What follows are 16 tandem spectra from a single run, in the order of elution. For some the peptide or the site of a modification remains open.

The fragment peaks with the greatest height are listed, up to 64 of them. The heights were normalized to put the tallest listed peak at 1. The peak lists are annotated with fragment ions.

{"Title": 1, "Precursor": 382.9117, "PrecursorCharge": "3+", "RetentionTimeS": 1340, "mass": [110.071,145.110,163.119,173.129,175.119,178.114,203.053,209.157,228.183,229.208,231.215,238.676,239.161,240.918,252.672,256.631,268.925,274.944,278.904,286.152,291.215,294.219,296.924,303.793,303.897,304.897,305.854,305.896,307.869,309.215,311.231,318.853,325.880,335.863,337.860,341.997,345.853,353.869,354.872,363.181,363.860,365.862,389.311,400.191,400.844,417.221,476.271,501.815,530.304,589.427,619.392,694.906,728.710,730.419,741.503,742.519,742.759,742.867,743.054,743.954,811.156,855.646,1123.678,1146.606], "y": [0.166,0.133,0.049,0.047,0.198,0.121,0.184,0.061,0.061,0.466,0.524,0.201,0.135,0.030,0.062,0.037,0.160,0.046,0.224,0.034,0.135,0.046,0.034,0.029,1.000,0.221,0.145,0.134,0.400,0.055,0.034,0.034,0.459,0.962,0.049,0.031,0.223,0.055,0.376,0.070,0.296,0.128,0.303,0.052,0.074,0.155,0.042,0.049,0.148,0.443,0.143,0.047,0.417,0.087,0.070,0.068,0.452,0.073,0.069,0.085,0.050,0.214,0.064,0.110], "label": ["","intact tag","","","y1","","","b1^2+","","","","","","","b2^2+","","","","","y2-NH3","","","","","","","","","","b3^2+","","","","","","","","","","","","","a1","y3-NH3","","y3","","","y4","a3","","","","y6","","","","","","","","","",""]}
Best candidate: [iTRAQ4plex]-K[iTRAQ4plex]SLINQR, probability 0.90
Theoretical neutral mass: 1145.7124 Da
Cleavages seen: 5 of 6
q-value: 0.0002
Measured neutral mass: 1145.713 Da

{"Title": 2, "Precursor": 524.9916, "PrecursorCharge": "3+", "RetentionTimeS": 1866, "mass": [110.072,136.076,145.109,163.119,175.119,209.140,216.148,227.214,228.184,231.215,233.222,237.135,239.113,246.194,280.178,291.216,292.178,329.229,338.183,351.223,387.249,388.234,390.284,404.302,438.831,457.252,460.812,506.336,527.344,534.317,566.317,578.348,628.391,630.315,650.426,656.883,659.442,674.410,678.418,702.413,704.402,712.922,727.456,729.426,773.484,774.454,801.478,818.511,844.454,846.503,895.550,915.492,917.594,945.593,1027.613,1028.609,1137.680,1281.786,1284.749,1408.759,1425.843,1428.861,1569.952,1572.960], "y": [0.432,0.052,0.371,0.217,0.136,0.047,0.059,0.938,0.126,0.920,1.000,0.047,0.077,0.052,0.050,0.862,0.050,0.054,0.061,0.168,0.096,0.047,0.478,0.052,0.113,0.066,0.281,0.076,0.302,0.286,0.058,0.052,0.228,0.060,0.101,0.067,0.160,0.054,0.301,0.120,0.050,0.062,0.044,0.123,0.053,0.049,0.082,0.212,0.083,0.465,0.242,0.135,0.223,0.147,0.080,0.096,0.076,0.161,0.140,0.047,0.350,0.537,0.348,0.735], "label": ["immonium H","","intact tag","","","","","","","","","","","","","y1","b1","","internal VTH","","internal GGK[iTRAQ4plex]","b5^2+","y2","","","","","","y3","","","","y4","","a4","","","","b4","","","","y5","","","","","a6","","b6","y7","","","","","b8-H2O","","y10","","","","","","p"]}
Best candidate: [iTRAQ4plex]-FGGK[iTRAQ4plex]PAVTHVK[iTRAQ4plex], probability 0.99
Theoretical neutral mass: 1571.9513 Da
Cleavages seen: 8 of 10
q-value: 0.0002
Measured neutral mass: 1571.953 Da

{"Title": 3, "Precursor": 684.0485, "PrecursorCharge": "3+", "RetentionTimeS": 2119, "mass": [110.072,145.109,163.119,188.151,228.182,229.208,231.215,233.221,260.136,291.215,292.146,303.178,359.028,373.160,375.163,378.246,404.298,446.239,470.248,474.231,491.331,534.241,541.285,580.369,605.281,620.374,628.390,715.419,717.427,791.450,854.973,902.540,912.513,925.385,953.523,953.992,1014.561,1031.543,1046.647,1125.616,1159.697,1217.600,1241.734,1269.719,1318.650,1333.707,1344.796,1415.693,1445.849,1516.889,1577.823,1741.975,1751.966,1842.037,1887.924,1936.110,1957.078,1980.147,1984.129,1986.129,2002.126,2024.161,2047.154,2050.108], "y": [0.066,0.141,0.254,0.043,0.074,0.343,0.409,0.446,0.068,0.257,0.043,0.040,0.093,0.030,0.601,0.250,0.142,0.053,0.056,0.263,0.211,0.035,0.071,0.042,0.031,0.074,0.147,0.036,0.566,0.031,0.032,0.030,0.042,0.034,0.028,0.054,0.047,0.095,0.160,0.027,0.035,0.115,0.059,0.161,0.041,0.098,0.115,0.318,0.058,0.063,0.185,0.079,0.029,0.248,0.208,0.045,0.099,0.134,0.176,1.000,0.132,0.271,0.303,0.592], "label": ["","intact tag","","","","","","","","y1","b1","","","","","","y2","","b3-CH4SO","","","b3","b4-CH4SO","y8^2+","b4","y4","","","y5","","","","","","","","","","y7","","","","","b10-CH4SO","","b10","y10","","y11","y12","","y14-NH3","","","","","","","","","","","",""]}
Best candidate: [iTRAQ4plex]-M[Oxidation]QNATGQLGK[iTRAQ4plex]PSELK[iTRAQ4plex], probability 0.98
Theoretical neutral mass: 2049.1254 Da
Cleavages seen: 10 of 14
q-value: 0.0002
Measured neutral mass: 2049.124 Da

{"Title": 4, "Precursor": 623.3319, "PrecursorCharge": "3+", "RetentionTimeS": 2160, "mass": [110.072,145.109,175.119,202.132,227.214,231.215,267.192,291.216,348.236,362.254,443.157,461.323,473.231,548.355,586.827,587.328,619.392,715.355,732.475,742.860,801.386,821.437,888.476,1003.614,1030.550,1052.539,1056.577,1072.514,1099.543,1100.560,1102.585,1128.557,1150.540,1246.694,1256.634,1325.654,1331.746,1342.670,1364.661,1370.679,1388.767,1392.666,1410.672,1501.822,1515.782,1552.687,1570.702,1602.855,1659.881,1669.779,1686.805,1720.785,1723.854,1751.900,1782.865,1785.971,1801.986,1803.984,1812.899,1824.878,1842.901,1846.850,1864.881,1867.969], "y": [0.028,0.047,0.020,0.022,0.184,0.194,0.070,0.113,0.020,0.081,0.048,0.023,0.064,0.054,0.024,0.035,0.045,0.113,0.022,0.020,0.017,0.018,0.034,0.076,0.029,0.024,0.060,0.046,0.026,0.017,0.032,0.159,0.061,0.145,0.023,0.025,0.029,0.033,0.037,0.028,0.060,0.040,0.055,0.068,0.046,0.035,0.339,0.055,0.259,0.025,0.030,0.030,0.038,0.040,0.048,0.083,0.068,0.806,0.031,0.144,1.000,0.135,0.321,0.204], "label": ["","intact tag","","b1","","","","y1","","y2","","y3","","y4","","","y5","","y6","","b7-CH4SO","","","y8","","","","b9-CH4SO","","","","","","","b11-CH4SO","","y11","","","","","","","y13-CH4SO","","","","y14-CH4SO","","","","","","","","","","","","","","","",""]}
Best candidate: [iTRAQ4plex]-GTSM[Oxidation]VNDRDLASVAK[iTRAQ4plex], probability 0.90
Theoretical neutral mass: 1866.9713 Da
Cleavages seen: 9 of 14
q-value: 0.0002
Measured neutral mass: 1866.974 Da

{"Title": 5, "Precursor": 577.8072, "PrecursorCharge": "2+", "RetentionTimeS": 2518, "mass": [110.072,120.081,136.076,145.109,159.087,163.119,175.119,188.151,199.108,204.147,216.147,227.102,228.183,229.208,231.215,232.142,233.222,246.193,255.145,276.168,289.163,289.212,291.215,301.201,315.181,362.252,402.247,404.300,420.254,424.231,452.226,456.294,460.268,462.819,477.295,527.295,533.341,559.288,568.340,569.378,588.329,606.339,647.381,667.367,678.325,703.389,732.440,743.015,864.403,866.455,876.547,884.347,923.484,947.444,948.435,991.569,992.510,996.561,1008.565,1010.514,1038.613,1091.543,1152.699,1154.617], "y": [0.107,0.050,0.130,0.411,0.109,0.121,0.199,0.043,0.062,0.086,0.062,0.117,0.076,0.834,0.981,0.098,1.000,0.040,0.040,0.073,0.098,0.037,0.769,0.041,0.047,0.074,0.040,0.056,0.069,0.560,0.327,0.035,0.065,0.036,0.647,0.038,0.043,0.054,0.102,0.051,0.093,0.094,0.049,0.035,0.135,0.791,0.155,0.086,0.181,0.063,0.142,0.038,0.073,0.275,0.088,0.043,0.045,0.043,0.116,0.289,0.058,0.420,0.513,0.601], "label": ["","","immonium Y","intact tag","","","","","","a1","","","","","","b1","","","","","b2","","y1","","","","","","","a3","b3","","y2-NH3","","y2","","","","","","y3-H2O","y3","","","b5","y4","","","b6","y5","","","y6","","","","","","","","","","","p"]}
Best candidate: [iTRAQ4plex]-SGYPEWK[iTRAQ4plex], probability 0.99
Theoretical neutral mass: 1153.6011 Da
Cleavages seen: 6 of 6
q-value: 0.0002
Measured neutral mass: 1153.600 Da

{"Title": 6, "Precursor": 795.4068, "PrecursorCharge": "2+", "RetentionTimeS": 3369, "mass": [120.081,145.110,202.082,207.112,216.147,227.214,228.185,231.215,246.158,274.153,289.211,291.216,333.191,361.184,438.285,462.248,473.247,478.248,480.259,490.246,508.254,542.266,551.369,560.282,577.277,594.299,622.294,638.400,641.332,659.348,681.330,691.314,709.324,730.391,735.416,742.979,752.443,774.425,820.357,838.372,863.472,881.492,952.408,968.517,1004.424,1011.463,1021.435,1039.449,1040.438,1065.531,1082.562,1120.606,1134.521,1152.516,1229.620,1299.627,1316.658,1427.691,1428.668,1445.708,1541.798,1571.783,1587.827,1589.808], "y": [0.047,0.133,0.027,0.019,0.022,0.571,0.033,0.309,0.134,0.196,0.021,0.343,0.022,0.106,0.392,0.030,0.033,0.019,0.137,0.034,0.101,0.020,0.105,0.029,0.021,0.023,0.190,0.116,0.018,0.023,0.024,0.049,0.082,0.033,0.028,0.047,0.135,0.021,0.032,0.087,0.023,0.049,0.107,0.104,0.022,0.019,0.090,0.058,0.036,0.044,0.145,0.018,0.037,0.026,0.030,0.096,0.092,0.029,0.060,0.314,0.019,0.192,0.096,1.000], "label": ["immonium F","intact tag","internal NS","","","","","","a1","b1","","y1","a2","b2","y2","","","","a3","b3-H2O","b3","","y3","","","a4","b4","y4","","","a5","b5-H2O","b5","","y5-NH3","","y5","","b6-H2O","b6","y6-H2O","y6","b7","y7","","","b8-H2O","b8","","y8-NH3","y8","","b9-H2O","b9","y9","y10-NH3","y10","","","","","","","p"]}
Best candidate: [iTRAQ4plex]-ESFNSENSLFK[iTRAQ4plex], probability 0.99
Theoretical neutral mass: 1588.7977 Da
Cleavages seen: 10 of 10
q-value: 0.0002
Measured neutral mass: 1588.799 Da

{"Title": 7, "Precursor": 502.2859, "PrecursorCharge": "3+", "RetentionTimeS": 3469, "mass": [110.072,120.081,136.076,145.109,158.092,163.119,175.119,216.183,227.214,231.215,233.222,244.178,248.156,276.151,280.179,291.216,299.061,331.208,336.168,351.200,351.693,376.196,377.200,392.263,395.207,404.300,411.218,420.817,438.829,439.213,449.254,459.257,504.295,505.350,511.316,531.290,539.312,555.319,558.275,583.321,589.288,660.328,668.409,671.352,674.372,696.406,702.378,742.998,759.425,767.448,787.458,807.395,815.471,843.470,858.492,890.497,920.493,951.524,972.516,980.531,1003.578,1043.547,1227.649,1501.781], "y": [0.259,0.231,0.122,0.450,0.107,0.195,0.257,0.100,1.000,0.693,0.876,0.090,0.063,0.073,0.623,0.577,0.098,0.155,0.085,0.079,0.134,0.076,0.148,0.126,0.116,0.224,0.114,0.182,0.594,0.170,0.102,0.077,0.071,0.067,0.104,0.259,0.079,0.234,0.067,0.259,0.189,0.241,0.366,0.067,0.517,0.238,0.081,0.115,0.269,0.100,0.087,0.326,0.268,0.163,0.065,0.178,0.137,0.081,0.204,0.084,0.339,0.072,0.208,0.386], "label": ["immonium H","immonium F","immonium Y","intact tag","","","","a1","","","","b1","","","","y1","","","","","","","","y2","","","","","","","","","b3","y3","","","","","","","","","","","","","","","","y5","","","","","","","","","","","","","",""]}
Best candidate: [iTRAQ4plex]-VPYHPFDLTK[iTRAQ4plex], probability 0.90
Theoretical neutral mass: 1503.8329 Da
Cleavages seen: 6 of 9
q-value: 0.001
Measured neutral mass: 1503.836 Da

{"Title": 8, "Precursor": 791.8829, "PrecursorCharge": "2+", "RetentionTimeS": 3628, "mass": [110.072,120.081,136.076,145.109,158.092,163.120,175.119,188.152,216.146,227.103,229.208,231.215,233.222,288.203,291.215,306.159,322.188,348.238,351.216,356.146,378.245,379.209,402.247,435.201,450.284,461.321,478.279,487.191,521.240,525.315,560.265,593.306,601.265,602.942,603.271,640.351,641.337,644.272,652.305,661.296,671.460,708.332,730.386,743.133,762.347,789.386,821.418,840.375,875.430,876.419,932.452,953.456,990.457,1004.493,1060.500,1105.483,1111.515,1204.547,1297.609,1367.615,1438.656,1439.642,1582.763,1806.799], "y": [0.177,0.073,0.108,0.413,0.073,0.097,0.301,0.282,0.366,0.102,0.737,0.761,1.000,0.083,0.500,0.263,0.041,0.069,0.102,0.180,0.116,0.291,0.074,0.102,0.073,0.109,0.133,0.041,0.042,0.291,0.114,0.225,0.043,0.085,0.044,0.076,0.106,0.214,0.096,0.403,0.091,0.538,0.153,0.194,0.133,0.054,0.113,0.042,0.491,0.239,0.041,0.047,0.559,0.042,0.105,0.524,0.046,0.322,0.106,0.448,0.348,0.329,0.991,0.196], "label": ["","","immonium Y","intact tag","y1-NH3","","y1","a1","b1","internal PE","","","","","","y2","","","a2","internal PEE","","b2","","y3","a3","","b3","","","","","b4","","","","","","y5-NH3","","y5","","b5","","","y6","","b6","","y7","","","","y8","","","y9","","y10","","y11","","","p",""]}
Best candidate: [iTRAQ4plex]-AYVDDLTPEEMR, probability 0.99
Theoretical neutral mass: 1581.7467 Da
Cleavages seen: 10 of 11
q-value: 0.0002
Measured neutral mass: 1581.751 Da

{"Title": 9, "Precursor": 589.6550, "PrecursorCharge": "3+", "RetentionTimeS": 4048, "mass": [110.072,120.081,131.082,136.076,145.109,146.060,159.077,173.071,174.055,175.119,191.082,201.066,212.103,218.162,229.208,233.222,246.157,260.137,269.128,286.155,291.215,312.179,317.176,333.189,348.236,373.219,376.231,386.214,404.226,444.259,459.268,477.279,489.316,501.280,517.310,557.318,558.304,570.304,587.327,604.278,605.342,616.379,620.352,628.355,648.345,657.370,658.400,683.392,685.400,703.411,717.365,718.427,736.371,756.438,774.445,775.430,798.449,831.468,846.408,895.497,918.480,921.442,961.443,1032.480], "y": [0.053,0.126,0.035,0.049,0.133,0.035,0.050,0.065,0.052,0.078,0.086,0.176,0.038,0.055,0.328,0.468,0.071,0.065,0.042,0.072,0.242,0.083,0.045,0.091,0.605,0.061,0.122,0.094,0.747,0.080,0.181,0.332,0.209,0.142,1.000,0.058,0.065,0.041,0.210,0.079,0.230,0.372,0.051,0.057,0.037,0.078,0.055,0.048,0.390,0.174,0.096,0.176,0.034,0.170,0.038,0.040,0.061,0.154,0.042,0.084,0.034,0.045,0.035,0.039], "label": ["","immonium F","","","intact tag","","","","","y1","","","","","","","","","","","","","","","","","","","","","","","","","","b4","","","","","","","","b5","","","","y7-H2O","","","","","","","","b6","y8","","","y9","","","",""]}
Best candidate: [iTRAQ4plex]-QIGNAFPPPVAEAVGR, probability 0.60; alternatively another sequence or form, probability 0.40
Measured neutral mass: 1765.943 Da
Looks chimeric with: [iTRAQ4plex]-DLAGFSADELYEHR [z=3] - y2 312.179, b2 373.219, b3 444.259, b4 501.280, b5 648.345, y5 717.365, y6 846.408, b8 921.442, y7 961.443, y8 1032.480

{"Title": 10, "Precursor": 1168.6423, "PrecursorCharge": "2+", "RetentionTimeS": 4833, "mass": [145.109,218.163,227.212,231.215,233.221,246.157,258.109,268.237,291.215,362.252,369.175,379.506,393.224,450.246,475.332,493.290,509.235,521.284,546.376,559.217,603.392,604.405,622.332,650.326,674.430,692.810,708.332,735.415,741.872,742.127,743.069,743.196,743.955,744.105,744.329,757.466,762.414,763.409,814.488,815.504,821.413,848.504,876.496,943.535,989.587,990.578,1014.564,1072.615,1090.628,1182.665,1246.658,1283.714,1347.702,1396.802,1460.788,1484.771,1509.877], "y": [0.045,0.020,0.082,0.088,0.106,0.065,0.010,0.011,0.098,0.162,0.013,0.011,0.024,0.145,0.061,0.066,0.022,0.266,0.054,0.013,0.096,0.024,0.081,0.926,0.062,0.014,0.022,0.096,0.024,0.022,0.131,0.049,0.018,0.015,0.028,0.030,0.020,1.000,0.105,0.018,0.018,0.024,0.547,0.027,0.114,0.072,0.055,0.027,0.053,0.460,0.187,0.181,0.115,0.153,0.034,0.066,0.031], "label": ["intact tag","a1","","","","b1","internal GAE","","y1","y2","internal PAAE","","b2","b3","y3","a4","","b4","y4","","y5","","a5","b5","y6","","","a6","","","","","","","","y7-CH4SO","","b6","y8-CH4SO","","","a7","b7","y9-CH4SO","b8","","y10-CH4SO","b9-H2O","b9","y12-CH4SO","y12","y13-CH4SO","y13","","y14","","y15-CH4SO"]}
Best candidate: [iTRAQ4plex]-TFGAELILTPAAEGM[Oxidation]AGAIAK[iTRAQ4plex], probability 0.99
Theoretical neutral mass: 2335.2701 Da
Cleavages seen: 15 of 20
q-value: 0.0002
Measured neutral mass: 2335.270 Da

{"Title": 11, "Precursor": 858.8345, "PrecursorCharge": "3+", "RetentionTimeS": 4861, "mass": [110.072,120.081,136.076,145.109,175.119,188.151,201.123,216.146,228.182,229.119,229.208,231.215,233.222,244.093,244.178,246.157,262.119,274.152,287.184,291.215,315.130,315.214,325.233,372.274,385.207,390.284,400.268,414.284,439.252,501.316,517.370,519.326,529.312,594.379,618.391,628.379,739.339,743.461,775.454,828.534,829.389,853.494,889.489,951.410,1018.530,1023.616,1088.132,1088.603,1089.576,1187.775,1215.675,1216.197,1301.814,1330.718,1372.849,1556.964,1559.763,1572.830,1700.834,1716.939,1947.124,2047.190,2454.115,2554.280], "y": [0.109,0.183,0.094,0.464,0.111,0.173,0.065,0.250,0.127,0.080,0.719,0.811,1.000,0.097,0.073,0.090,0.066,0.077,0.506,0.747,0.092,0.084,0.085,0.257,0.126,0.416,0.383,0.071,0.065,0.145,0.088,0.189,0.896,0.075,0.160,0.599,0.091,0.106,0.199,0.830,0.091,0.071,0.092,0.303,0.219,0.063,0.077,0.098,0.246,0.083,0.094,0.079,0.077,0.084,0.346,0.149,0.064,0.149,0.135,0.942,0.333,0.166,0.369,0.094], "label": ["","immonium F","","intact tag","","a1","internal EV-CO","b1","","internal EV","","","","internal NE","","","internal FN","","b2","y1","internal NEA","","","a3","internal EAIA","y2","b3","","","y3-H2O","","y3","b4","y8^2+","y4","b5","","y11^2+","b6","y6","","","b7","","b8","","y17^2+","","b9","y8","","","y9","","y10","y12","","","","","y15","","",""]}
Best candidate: [iTRAQ4plex]-AAIEVFNEAIANSK[iTRAQ4plex]PIVEVK[iTRAQ4plex], probability 0.99
Theoretical neutral mass: 2573.4794 Da
Cleavages seen: 17 of 19
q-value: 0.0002
Measured neutral mass: 2573.482 Da

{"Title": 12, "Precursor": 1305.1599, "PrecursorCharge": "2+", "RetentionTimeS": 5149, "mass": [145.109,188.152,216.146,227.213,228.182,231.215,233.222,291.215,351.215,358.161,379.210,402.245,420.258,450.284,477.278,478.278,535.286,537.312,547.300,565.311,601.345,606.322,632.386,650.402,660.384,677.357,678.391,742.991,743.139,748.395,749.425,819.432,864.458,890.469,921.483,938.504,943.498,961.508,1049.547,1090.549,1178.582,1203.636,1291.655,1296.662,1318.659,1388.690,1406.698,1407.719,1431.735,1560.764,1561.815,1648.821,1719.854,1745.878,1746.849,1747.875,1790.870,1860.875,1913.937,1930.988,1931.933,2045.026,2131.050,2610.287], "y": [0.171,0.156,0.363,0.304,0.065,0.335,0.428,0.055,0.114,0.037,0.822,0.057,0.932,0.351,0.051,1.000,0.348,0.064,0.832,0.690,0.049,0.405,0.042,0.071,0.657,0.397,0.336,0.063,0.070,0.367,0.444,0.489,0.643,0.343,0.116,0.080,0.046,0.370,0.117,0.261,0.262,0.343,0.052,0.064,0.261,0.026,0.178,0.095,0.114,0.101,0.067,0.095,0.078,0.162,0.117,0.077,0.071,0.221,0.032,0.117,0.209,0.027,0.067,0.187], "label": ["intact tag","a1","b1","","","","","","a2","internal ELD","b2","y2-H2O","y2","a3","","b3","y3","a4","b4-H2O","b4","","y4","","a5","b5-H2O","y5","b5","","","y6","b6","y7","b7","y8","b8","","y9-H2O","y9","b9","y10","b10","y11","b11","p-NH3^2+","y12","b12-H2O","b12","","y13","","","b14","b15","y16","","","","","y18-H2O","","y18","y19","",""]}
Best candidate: [iTRAQ4plex]-AYVSLADGQELDLEAAAAAADK[iTRAQ4plex]E, probability 0.99
Theoretical neutral mass: 2608.3112 Da
Cleavages seen: 21 of 22
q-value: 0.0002
Measured neutral mass: 2608.305 Da

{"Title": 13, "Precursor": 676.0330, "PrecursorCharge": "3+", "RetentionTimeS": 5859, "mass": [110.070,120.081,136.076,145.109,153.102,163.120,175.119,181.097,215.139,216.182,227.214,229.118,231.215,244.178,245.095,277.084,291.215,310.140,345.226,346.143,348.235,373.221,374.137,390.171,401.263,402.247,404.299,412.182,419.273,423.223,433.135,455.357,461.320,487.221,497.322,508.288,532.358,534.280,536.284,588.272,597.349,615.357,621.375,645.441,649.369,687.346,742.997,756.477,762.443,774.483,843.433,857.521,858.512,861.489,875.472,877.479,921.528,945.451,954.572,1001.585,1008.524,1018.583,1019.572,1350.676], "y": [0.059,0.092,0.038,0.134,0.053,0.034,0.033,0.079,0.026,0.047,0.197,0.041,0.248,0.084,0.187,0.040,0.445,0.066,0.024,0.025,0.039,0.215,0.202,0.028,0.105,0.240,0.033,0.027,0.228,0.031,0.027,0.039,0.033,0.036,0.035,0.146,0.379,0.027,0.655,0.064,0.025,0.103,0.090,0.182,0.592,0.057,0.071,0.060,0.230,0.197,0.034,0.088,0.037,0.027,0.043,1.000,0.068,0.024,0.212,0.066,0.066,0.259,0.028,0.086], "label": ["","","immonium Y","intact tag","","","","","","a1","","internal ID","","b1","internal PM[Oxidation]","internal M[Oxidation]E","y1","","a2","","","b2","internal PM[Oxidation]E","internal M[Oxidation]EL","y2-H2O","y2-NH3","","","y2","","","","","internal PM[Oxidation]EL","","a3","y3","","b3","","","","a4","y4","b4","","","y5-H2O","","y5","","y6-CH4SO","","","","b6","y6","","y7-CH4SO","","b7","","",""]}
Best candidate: [iTRAQ4plex]-VEYLIDMPM[Oxidation]ELLQK[iTRAQ4plex], probability 0.99
Theoretical neutral mass: 2025.0770 Da
Cleavages seen: 12 of 13
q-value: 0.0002
Measured neutral mass: 2025.077 Da

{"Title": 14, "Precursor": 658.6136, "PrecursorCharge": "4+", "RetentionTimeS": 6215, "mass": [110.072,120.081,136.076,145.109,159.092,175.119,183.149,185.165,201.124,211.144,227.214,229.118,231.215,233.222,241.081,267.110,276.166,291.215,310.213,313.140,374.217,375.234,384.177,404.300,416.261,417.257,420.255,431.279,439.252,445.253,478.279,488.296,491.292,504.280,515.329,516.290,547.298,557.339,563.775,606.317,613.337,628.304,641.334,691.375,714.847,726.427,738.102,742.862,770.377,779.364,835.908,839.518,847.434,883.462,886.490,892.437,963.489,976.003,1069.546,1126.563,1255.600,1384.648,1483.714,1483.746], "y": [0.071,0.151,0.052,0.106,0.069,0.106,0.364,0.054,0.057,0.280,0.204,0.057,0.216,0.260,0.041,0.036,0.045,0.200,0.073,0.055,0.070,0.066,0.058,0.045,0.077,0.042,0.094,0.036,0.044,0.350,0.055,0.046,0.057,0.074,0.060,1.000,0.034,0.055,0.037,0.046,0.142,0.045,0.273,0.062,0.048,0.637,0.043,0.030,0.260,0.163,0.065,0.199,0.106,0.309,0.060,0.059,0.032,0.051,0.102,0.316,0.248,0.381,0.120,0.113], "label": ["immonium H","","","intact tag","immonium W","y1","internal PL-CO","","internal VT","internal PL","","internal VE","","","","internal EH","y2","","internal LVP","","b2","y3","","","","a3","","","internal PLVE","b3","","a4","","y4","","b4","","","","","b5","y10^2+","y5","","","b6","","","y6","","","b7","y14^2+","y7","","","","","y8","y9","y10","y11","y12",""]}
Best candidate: [iTRAQ4plex]-TQAAPLLVPLVEEGWLEHEVTR, probability 0.99
Theoretical neutral mass: 2630.4190 Da
Cleavages seen: 19 of 21
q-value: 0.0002
Measured neutral mass: 2630.425 Da

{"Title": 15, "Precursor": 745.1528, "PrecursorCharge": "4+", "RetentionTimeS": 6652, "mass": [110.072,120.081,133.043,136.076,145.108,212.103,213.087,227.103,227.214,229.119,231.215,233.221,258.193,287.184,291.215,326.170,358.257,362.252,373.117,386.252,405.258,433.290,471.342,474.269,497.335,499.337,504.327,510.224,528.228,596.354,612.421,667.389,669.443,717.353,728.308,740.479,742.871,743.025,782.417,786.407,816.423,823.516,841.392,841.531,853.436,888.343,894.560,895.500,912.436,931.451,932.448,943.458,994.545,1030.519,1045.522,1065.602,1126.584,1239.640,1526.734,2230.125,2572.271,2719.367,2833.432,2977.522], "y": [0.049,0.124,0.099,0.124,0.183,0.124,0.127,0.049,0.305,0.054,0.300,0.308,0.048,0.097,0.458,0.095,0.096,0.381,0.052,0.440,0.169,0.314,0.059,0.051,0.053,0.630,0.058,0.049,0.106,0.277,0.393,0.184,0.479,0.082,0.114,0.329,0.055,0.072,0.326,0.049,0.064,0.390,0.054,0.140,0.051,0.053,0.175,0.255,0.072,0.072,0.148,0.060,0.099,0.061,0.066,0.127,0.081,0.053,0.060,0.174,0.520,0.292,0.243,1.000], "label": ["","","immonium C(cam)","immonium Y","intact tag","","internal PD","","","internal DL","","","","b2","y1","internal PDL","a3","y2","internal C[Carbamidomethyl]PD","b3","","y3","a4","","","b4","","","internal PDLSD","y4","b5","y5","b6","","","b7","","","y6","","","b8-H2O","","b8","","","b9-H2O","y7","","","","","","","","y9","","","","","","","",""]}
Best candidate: [iTRAQ4plex]-AAVLLGATAC[Carbamidomethyl]PDLSDAELAVLDAYAAK[iTRAQ4plex], probability 0.99
Theoretical neutral mass: 2976.5722 Da
Cleavages seen: 15 of 26
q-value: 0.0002
Measured neutral mass: 2976.582 Da

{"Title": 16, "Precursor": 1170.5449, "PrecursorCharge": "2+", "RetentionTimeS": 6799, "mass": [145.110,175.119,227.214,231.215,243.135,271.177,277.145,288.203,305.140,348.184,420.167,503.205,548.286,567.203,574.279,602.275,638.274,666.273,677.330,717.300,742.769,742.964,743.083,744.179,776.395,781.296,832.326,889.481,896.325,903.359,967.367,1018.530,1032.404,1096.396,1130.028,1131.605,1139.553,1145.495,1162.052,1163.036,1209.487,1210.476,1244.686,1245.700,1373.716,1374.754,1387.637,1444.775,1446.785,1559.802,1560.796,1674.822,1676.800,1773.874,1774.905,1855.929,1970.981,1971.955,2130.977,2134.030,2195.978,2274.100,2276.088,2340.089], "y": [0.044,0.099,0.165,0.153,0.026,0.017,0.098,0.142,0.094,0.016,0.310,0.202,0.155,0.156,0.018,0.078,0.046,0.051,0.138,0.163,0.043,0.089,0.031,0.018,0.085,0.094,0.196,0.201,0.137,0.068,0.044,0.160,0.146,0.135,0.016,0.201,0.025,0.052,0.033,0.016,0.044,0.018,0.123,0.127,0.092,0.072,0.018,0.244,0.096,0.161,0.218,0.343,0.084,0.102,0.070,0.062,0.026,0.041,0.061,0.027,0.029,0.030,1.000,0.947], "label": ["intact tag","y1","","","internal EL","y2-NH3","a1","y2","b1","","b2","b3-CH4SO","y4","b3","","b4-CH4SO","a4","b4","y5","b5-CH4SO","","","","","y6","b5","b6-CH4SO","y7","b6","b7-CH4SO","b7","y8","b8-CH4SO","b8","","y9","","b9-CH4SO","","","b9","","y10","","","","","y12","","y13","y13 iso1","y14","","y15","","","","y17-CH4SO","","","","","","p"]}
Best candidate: [iTRAQ4plex]-C[Carbamidomethyl]DM[Oxidation]VDDAELLELVEMEIR, probability 0.99
Theoretical neutral mass: 2339.0817 Da
Cleavages seen: 16 of 17
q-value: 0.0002
Measured neutral mass: 2339.075 Da

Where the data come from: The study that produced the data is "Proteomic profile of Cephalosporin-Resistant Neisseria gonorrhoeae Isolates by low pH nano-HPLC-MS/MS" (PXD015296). The sample material stems from Neisseria gonorrhoeae. The study compares the whole-cell proteomes of three extended-spectrum cephalosporin-resistant Neisseria gonorrhoeae clinical isolates with the susceptible reference strain ATCC 49226 to explore resistance mechanisms. All four strains were labelled with iTRAQ 4plex, mixed, and fractionated by high-pH reversed-phase chromatography before low-pH nano-LC-MS/MS. Digestion: trypsin. MS/MS acquired on Q Exactive.